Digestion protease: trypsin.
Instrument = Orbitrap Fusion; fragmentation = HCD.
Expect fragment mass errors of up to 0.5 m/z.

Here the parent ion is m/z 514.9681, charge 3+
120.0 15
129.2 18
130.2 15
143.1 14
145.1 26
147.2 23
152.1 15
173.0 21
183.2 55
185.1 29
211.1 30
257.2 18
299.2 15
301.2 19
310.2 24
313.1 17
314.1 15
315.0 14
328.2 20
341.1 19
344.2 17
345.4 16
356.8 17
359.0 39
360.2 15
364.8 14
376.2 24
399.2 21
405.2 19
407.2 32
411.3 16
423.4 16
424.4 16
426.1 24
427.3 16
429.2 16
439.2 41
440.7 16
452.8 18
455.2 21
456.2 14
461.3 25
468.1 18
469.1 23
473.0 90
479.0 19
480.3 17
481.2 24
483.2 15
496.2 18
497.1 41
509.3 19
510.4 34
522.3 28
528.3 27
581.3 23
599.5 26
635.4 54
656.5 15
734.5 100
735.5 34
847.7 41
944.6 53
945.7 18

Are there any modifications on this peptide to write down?
No, there is none to report.

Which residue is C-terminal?
That is lysine (K).

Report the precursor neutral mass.
It comes to 1541.882 Da, via (m/z − 1.00728) × 3.

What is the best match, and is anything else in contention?
  ATGGGLAAPIVLDFLK (confidence 0.99)

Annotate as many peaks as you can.
m/z 120.0: Imm-F
m/z 145.1: a2
m/z 147.2: y1
m/z 344.2: b5
m/z 405.2: b10++
m/z 407.2: y3
m/z 424.4: y7++
m/z 429.2: a6
m/z 473.0: y8++
m/z 509.3: prec-H2O+++
m/z 510.4: b7-H2O
m/z 522.3: y4
m/z 528.3: b7
m/z 581.3: b8-H2O
m/z 635.4: y5
m/z 734.5: y6
m/z 735.5: y6 isotope
m/z 847.7: y7
m/z 944.6: y8
m/z 945.7: y8 isotope

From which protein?
Penicillin-binding protein 1A (KEC54_20640, A0AAX3WDA1), residues 714 to 729 (other genes whose proteins hold it: 1).

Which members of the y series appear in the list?
y1, y3, y4, y5, y6, y7 and y8.

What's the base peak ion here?
Peak at m/z 734.5, assigned y6: the last 6 residues (VLDFLK), charge 1+.

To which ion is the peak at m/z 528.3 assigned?
The peak at m/z 528.3 comes from b7, that is, the first 7 residues (ATGGGLA), charge 1+.